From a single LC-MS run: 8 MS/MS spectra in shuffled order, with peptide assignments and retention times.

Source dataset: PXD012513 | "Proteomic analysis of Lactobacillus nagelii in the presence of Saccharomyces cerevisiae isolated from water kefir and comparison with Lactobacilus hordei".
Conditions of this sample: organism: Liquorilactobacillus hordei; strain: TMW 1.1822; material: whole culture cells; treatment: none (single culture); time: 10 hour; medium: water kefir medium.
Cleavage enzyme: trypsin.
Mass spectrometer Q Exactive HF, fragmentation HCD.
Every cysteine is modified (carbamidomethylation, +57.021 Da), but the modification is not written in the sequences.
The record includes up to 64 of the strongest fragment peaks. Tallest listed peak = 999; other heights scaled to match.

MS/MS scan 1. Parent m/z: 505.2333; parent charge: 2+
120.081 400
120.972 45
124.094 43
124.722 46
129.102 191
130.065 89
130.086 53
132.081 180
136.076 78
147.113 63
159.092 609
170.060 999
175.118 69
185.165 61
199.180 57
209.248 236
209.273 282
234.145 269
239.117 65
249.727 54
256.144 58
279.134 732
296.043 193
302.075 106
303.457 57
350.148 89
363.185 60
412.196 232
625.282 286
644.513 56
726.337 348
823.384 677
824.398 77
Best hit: WPTFDESK
Estimated confidence: high
Marked peaks:
120.081 400 F immonium
120.972 45 ?
124.094 43 ?
124.722 46 ?
129.102 191 y1-18
130.065 89 ?
130.086 53 y1-17
132.081 180 ?
136.076 78 ?
147.113 63 y1
159.092 609 W immonium
170.060 999 ?
175.118 69 ?
185.165 61 ?
199.180 57 ?
209.248 236 ?
209.273 282 ?
234.145 269 y2
239.117 65 ?
249.727 54 ?
256.144 58 a2
279.134 732 ?
296.043 193 ?
302.075 106 ?
303.457 57 ?
350.148 89 ?
363.185 60 y3
412.196 232 y7(2+)
625.282 286 y5
644.513 56 ?
726.337 348 y6
823.384 677 y7
824.398 77 ?
Eluted at 67.7 min

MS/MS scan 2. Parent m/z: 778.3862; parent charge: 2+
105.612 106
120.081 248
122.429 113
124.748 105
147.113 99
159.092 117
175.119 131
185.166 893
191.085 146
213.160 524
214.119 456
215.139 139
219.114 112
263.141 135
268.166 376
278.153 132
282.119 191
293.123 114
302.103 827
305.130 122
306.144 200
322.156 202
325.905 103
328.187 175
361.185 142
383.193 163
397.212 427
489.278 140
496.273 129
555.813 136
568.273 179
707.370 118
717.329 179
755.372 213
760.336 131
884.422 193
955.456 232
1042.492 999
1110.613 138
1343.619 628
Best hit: VLDSVSAESYNLMK
Estimated confidence: high
Marked peaks:
105.612 106 ?
120.081 248 ?
122.429 113 ?
124.748 105 ?
147.113 99 y1
159.092 117 ?
175.119 131 ?
185.166 893 a2
191.085 146 ?
213.160 524 b2
214.119 456 ?
215.139 139 ?
219.114 112 ?
263.141 135 ?
268.166 376 ?
278.153 132 y2
282.119 191 ?
293.123 114 ?
302.103 827 ?
305.130 122 ?
306.144 200 ?
322.156 202 ?
325.905 103 ?
328.187 175 b3
361.185 142 ?
383.193 163 ?
397.212 427 b4-18
489.278 140 ?
496.273 129 b5-18
555.813 136 ?
568.273 179 ?
707.370 118 ?
717.329 179 ?
755.372 213 y6
760.336 131 ?
884.422 193 y7
955.456 232 y8
1042.492 999 y9
1110.613 138 ?
1343.619 628 y12
Eluted at 78.0 min

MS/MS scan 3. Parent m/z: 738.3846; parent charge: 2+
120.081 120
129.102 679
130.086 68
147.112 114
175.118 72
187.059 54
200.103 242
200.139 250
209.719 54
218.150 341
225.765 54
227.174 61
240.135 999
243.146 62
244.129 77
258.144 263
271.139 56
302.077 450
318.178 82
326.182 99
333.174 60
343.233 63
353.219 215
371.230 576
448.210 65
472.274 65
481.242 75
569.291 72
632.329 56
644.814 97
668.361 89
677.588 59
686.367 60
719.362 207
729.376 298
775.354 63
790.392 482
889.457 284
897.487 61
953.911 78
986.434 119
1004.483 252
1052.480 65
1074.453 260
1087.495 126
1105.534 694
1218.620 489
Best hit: EKITDVASAIDDAK
Estimated confidence: high
Marked peaks:
120.081 120 ?
129.102 679 y1-18
130.086 68 y1-17
147.112 114 y1
175.118 72 ?
187.059 54 ?
200.103 242 ?
200.139 250 y2-18
209.719 54 ?
218.150 341 y2
225.765 54 ?
227.174 61 ?
240.135 999 b2-18
243.146 62 ?
244.129 77 ?
258.144 263 b2
271.139 56 ?
302.077 450 ?
318.178 82 ?
326.182 99 ?
333.174 60 y3
343.233 63 a3
353.219 215 b3-18
371.230 576 b3
448.210 65 y4
472.274 65 b4
481.242 75 ?
569.291 72 b5-18
632.329 56 y6
644.814 97 ?
668.361 89 b6-18
677.588 59 ?
686.367 60 b6
719.362 207 y7
729.376 298 precursor-18(2+)
775.354 63 ?
790.392 482 y8
889.457 284 y9
897.487 61 ?
953.911 78 ?
986.434 119 ?
1004.483 252 y10
1052.480 65 ?
1074.453 260 ?
1087.495 126 ?
1105.534 694 y11
1218.620 489 y12
Eluted at 67.9 min

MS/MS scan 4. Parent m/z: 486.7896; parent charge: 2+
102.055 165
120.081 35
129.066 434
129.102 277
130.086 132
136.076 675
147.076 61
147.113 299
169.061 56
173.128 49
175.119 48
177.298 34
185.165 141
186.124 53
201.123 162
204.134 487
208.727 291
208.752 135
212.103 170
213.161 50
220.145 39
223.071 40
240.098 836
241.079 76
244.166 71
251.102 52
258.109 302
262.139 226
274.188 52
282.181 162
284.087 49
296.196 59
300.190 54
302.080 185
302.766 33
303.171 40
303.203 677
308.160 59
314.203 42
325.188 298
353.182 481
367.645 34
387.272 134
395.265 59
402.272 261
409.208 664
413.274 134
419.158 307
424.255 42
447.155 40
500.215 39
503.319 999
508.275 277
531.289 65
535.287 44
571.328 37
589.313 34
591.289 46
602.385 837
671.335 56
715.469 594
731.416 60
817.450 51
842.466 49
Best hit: EQIVTVVGK
Estimated confidence: high
Marked peaks:
102.055 165 a1
120.081 35 ?
129.066 434 ?
129.102 277 y1-18
130.086 132 y1-17
136.076 675 ?
147.076 61 ?
147.113 299 y1
169.061 56 ?
173.128 49 internal VT-28
175.119 48 ?
177.298 34 ?
185.165 141 internal IV-28
186.124 53 y2-18
201.123 162 internal VT
204.134 487 y2
208.727 291 ?
208.752 135 ?
212.103 170 ?
213.161 50 internal IV
220.145 39 ?
223.071 40 ?
240.098 836 b2-18
241.079 76 b2-17
244.166 71 ?
251.102 52 ?
258.109 302 b2
262.139 226 ?
274.188 52 ?
282.181 162 internal VTV-18
284.087 49 ?
296.196 59 ?
300.190 54 internal VTV
302.080 185 ?
302.766 33 ?
303.171 40 ?
303.203 677 y3
308.160 59 ?
314.203 42 ?
325.188 298 ?
353.182 481 b3-18
367.645 34 ?
387.272 134 ?
395.265 59 ?
402.272 261 y4
409.208 664 ?
413.274 134 internal IVTV
419.158 307 ?
424.255 42 ?
447.155 40 ?
500.215 39 ?
503.319 999 y5
508.275 277 ?
531.289 65 ?
535.287 44 ?
571.328 37 ?
589.313 34 ?
591.289 46 ?
602.385 837 y6
671.335 56 ?
715.469 594 y7
731.416 60 ?
817.450 51 ?
842.466 49 ?
Eluted at 51.2 min

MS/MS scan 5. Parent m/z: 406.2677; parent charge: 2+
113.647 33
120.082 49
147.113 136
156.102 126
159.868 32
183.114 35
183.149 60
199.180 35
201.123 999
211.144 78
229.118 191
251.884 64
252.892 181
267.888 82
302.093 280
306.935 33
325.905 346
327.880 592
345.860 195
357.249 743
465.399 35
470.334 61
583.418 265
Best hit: DILIPIK
Estimated confidence: fairly high
Marked peaks:
113.647 33 ?
120.082 49 ?
147.113 136 y1
156.102 126 ?
159.868 32 ?
183.114 35 ?
183.149 60 internal IP-28
199.180 35 ?
201.123 999 a2
211.144 78 internal IP
229.118 191 b2
251.884 64 ?
252.892 181 ?
267.888 82 ?
302.093 280 ?
306.935 33 ?
325.905 346 ?
327.880 592 ?
345.860 195 ?
357.249 743 y3
465.399 35 ?
470.334 61 y4
583.418 265 y5
Eluted at 83.3 min

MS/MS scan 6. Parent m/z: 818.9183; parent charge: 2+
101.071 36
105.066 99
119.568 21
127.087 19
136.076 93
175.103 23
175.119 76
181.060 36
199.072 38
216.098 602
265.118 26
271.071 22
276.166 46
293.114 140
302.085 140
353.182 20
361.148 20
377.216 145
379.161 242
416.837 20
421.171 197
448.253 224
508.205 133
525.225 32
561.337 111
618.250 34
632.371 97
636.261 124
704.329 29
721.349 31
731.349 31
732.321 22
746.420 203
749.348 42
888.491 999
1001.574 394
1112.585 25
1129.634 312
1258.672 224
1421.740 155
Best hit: SQYEQIAANALATTR
Estimated confidence: high
Marked peaks:
101.071 36 Q immonium
105.066 99 ?
119.568 21 ?
127.087 19 ?
136.076 93 Y immonium
175.103 23 ?
175.119 76 y1
181.060 36 ?
199.072 38 b2-17
216.098 602 b2
265.118 26 internal YE-28
271.071 22 ?
276.166 46 y2
293.114 140 internal YE
302.085 140 ?
353.182 20 ?
361.148 20 b3-18
377.216 145 y3
379.161 242 b3
416.837 20 ?
421.171 197 internal QYE
448.253 224 y4
508.205 133 b4
525.225 32 ?
561.337 111 y5
618.250 34 b5-18
632.371 97 y6
636.261 124 b5
704.329 29 ?
721.349 31 a6
731.349 31 ?
732.321 22 b6-17
746.420 203 y7
749.348 42 b6
888.491 999 y9
1001.574 394 y10
1112.585 25 ?
1129.634 312 y11
1258.672 224 y12
1421.740 155 y13
Eluted at 77.4 min

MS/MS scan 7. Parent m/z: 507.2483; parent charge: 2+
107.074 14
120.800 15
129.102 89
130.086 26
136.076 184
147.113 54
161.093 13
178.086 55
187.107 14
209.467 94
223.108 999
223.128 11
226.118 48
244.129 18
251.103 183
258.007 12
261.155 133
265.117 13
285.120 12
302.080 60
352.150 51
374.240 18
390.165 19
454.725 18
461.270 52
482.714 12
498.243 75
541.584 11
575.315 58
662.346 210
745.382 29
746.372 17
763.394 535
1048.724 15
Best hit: SYTSNSLNK
Estimated confidence: high
Marked peaks:
107.074 14 ?
120.800 15 ?
129.102 89 y1-18
130.086 26 y1-17
136.076 184 Y immonium
147.113 54 y1
161.093 13 ?
178.086 55 ?
187.107 14 ?
209.467 94 ?
223.108 999 a2
223.128 11 ?
226.118 48 ?
244.129 18 y2-17
251.103 183 b2
258.007 12 ?
261.155 133 y2
265.117 13 internal YT
285.120 12 ?
302.080 60 ?
352.150 51 b3
374.240 18 y3
390.165 19 internal TSNS
454.725 18 y8-18(2+)
461.270 52 y4
482.714 12 ?
498.243 75 precursor-18(2+)
541.584 11 ?
575.315 58 y5
662.346 210 y6
745.382 29 y7-18
746.372 17 y7-17
763.394 535 y7
1048.724 15 ?
Eluted at 28.3 min

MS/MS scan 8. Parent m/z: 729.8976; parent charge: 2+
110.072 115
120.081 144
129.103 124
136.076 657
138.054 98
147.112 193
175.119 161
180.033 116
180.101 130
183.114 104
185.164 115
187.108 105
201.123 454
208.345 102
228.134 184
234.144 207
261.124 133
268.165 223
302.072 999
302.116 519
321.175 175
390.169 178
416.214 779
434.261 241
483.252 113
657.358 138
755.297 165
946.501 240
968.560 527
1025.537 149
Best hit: VSVVQHFIDLSSK
Estimated confidence: high
Marked peaks:
110.072 115 H immonium
120.081 144 F immonium
129.103 124 y1-18
136.076 657 ?
138.054 98 ?
147.112 193 y1
175.119 161 ?
180.033 116 ?
180.101 130 ?
183.114 104 ?
185.164 115 ?
187.108 105 b2
201.123 454 ?
208.345 102 ?
228.134 184 ?
234.144 207 y2
261.124 133 ?
268.165 223 b3-18
302.072 999 ?
302.116 519 ?
321.175 175 y3
390.169 178 ?
416.214 779 ?
434.261 241 y4
483.252 113 ?
657.358 138 ?
755.297 165 ?
946.501 240 y8
968.560 527 ?
1025.537 149 b9
Eluted at 85.4 min